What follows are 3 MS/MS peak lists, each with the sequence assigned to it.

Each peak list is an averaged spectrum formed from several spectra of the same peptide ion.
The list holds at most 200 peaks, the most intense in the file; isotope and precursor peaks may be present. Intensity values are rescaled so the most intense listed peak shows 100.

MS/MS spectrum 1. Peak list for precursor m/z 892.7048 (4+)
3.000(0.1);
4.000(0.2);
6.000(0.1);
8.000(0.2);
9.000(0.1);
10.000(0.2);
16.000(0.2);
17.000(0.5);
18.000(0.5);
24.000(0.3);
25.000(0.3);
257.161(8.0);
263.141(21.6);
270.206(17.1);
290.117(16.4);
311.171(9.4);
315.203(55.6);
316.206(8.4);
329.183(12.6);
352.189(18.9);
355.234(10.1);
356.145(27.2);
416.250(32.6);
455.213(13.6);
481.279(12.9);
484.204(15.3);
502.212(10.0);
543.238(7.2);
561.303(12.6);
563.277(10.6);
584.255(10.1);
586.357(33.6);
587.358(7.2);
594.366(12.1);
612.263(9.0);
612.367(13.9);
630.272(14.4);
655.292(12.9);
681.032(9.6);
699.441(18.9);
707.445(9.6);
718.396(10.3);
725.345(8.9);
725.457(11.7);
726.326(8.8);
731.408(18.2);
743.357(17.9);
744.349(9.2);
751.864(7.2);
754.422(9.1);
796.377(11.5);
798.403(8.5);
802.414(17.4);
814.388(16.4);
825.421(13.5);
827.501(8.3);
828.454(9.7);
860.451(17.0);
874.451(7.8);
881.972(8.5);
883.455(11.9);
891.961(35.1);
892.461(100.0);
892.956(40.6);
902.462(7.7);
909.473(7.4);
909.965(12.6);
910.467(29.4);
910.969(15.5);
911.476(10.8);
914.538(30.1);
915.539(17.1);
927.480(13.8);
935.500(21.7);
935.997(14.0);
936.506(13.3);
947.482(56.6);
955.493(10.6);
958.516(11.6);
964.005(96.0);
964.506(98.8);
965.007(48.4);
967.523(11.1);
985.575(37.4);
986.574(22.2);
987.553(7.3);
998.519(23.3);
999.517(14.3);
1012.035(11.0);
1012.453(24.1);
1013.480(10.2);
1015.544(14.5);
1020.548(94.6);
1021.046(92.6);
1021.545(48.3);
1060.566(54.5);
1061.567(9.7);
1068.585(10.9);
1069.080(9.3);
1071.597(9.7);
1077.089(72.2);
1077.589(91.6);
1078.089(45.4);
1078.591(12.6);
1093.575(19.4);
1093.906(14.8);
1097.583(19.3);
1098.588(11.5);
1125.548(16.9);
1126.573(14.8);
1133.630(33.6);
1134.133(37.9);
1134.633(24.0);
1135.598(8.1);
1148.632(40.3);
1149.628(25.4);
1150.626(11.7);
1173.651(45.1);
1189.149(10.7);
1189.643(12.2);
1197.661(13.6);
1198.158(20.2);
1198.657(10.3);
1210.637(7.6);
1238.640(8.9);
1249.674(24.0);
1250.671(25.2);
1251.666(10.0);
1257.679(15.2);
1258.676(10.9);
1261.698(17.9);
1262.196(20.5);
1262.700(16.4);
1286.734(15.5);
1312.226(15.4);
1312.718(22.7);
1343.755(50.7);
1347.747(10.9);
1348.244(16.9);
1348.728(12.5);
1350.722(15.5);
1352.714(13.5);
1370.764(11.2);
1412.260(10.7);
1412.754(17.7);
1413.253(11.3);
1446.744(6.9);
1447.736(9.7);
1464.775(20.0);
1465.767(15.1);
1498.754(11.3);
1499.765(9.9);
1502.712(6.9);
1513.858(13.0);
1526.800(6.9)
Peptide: GMTPEEVEATGAQ(deam)IILGNTFHLWLRPGQEIMK - strong
Marked peaks: b3 = 290.117; internal-PEE = 356.145; internal-PEEV = 455.213; internal-PEEVE = 584.255; internal-PEEVEA = 655.292; y18^3+ = 718.396; y12^2+ = 754.422; y7 = 802.414; y15^2+ = 935.500; y15^2+ iso1 = 935.997; y15^2+ iso2 = 936.506; y16-17^2+ = 955.493; y8 = 958.516; y16^2+ = 964.005; y16^2+ iso1 = 964.506; y16^2+ iso2 = 965.007; y17-17^2+ = 1012.035; y17^2+ = 1020.548; y17^2+ iso1 = 1021.046; y17^2+ iso2 = 1021.545; y18-17^2+ = 1068.585; y18-17^2+ iso1 = 1069.080; y9 = 1071.597; y18^2+ = 1077.089; y18^2+ iso1 = 1077.589; y18^2+ iso2 = 1078.089; y18^2+ iso3 = 1078.591; y29^3+ = 1093.575; y29^3+ iso1 = 1093.906; y19^2+ = 1133.630; y19^2+ iso1 = 1134.133; y19^2+ iso2 = 1134.633; y20-18^2+ = 1189.149; y20-18^2+ iso1 = 1189.643; y10 = 1257.679; y10 iso1 = 1258.676; y11 = 1370.764; y27^2+ = 1526.800

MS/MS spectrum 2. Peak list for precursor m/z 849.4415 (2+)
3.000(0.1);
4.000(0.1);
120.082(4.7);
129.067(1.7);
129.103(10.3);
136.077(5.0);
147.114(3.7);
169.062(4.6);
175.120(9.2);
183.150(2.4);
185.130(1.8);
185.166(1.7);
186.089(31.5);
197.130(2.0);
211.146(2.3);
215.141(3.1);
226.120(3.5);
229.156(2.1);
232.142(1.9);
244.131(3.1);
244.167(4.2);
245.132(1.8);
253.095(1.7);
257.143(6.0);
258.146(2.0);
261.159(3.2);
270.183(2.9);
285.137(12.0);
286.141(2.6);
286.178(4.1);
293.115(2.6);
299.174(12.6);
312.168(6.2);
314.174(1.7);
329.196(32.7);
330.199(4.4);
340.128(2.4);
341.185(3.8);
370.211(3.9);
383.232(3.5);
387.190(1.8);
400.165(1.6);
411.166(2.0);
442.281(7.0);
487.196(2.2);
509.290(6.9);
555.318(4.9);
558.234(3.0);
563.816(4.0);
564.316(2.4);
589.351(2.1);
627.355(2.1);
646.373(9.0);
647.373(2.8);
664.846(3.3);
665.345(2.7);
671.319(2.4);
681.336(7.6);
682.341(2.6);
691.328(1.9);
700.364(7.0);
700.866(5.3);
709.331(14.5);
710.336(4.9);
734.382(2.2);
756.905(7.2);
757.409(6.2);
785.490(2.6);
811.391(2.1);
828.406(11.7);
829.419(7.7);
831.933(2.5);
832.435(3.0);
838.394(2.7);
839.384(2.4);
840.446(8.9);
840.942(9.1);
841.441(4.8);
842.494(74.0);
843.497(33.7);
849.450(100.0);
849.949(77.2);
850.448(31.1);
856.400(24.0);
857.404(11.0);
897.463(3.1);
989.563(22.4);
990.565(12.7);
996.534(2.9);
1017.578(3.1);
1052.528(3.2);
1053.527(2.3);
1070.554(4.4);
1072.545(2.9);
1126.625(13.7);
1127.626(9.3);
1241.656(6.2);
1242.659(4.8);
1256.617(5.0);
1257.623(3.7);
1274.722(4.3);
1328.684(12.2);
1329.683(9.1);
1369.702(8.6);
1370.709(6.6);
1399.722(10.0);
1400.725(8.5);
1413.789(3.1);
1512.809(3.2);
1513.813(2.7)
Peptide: GQIASDHFPVGFIPGR - very strong
Marked peaks: imm. F = 120.082; b2-17 = 169.062; y1 = 175.120; internal-IP-28 = 183.150; internal-IA = 185.130; b2 = 186.089; internal-PV = 197.130; internal-IP = 211.146; y2 = 232.142; internal-FP = 245.132; internal-DH = 253.095; internal-HF-28 = 257.143; internal-HF-28 iso1 = 258.146; internal-FI = 261.159; internal-HF = 285.137; internal-HF iso1 = 286.141; b3 = 299.174; y3-17 = 312.168; y3 = 329.196; y3 iso1 = 330.199; internal-SDH = 340.128; b4 = 370.211; internal-IASD = 387.190; internal-DHF = 400.165; internal-ASDH = 411.166; y4 = 442.281; internal-SDHF = 487.196; y10^2+ = 563.816; y10^2+ iso1 = 564.316; y5 = 589.351; y6 = 646.373; y6 iso1 = 647.373; y12^2+ = 664.846; y12^2+ iso1 = 665.345; a7 = 681.336; a7 iso1 = 682.341; b7-18 = 691.328; y13^2+ = 700.364; y13^2+ iso1 = 700.866; b7 = 709.331; b7 iso1 = 710.336; y14^2+ = 756.905; y14^2+ iso1 = 757.409; a8 = 828.406; a8 iso1 = 829.419; b8-18 = 838.394; b8-18 iso1 = 839.384; parent-18^2+ = 840.446; parent-18^2+ iso1 = 840.942; parent-18^2+ iso2 = 841.441; y8 = 842.494; y8 iso1 = 843.497; parent^2+ = 849.450; parent^2+ iso1 = 849.949; parent^2+ iso2 = 850.448; b8 = 856.400; b8 iso1 = 857.404; y9 = 989.563; y9 iso1 = 990.565; b10 = 1052.528; b10 iso1 = 1053.527; y10 = 1126.625; y10 iso1 = 1127.626; y11 = 1241.656; y11 iso1 = 1242.659; b12 = 1256.617; b12 iso1 = 1257.623; y12 = 1328.684; y12 iso1 = 1329.683; b13 = 1369.702; b13 iso1 = 1370.709; y13 = 1399.722; y13 iso1 = 1400.725; y14 = 1512.809; y14 iso1 = 1513.813

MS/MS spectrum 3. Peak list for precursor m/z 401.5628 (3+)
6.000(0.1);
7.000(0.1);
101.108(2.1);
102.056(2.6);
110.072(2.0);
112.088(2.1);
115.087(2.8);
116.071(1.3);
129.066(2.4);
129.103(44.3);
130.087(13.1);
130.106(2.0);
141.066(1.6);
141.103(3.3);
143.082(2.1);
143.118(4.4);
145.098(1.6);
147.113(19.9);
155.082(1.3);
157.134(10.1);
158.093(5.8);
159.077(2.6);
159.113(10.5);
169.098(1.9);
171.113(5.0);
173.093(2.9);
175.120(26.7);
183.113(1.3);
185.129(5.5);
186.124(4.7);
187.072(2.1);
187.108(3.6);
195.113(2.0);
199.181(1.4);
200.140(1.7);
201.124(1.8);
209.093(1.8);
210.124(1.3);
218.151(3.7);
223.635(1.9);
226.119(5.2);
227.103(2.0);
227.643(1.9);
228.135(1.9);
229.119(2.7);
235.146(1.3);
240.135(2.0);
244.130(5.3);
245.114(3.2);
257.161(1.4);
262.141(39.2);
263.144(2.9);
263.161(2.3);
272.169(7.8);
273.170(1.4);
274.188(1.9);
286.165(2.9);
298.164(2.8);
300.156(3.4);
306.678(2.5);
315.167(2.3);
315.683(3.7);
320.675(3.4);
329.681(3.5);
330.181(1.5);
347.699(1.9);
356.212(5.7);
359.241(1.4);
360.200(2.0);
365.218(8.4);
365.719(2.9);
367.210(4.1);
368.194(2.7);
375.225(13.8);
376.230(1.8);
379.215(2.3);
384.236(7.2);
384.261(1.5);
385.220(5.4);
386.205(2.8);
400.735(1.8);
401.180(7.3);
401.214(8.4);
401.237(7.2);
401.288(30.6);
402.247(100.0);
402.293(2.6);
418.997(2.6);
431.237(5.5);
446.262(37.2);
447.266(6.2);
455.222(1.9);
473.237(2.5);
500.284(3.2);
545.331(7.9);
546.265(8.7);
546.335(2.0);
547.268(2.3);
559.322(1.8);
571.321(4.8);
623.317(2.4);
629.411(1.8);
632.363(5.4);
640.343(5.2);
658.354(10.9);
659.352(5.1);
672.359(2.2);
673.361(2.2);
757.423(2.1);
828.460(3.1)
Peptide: GKKGEASVAIDK - very strong
Marked peaks: imm. K = 101.108; imm. E = 102.056; y1-18 = 129.103; y1-17 = 130.087; y1-18 iso1 = 130.106; internal-AS-18 = 141.066; internal-VA-28 = 143.118; y1 = 147.113; internal-AI-28 = 157.134; internal-AS = 159.077; internal-SV-28 = 159.113; b2-17 = 169.098; internal-VA = 171.113; internal-AI = 185.129; b2 = 186.124; internal-GE = 187.072; internal-SV = 187.108; internal-ID-28 = 201.124; y4^2+ = 223.635; internal-ID = 229.119; y2-18 = 244.130; y2-17 = 245.114; y2 = 262.141; y2 iso1 = 263.144; b6^2+ = 286.165; internal-AID = 300.156; internal-KGE = 315.167; b7-18^2+ = 320.675; b7^2+ = 329.681; b7^2+ iso1 = 330.181; y3 = 375.225; y3 iso1 = 376.230; b8^2+ = 379.215; internal-KGEA = 386.205; y4 = 446.262; y4 iso1 = 447.266; b5 = 500.284; y5 = 545.331; y5 iso1 = 546.335; b6 = 571.321; y6 = 632.363; b7-18 = 640.343; b7 = 658.354; b7 iso1 = 659.352; b8 = 757.423; b9 = 828.460

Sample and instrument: Organism of origin: Escherichia coli. Fragmentation = HCD.